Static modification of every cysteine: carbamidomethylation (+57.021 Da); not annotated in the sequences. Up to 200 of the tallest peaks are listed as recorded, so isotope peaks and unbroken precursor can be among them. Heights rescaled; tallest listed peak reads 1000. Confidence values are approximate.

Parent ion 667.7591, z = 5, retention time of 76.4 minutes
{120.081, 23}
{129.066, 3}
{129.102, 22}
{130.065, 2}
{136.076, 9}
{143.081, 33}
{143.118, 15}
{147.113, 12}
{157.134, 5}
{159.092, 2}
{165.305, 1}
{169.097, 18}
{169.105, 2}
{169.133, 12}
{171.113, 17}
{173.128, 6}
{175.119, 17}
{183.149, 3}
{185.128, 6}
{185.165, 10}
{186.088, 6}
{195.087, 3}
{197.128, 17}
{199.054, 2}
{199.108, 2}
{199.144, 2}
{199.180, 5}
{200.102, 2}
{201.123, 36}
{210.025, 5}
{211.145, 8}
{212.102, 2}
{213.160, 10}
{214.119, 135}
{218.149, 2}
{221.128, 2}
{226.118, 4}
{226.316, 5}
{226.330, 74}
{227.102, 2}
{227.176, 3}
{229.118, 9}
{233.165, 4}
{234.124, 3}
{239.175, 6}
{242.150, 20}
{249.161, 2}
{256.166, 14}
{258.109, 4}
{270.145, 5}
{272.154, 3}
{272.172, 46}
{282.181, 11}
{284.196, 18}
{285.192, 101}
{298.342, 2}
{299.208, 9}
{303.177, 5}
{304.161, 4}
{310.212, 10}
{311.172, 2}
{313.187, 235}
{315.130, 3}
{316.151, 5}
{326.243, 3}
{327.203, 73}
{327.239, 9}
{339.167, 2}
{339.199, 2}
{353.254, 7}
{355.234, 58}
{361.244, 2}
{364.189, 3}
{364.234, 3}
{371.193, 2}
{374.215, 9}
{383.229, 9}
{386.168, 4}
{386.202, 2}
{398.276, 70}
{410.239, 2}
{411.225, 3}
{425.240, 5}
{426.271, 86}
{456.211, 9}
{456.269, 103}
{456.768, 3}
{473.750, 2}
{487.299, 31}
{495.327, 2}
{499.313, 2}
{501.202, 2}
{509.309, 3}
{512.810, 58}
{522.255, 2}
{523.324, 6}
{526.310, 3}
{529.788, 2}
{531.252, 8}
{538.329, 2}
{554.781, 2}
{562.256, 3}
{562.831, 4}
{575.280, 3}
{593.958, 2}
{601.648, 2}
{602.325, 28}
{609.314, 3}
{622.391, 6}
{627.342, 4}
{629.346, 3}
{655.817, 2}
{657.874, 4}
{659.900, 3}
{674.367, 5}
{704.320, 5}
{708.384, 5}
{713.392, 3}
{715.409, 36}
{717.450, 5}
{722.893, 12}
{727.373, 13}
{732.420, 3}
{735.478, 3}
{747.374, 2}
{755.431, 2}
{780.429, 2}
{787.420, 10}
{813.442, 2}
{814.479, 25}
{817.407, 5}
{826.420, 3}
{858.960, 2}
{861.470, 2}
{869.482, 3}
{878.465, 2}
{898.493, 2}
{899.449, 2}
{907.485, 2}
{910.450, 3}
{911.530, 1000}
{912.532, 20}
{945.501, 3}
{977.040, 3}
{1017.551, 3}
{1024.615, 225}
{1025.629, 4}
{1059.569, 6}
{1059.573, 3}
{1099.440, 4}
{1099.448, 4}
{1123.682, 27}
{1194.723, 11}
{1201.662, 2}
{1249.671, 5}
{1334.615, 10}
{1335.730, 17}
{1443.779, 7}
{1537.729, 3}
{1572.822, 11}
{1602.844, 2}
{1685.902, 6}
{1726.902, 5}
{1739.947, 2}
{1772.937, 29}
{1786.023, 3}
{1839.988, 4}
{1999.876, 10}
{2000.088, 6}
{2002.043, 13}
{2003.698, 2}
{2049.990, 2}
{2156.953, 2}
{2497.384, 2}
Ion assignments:
mz,ion
175.119,y1
199.180,a2
227.176,b2
272.172,y2
364.189,y7++
364.234,b3
531.252,y5
554.781,y11-NH3++
609.314,b6
627.342,y18+++
708.384,b7
727.373,y7
907.485,b9
977.040,b19++
1602.844,y31-NH3++
1726.902,b17
1839.988,b18
Best hit: ILHGGMVAQQGLLHVGDIIKEVNGQPVGSDPR [0.60]
Neutral mass: 3333.759 Da

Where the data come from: The sample originates from Rattus norvegicus. The sample: strain: Brown Norway; material: visual cortex. Enzymatic digestion was performed using trypsin. MS used: Orbitrap Exploris 480.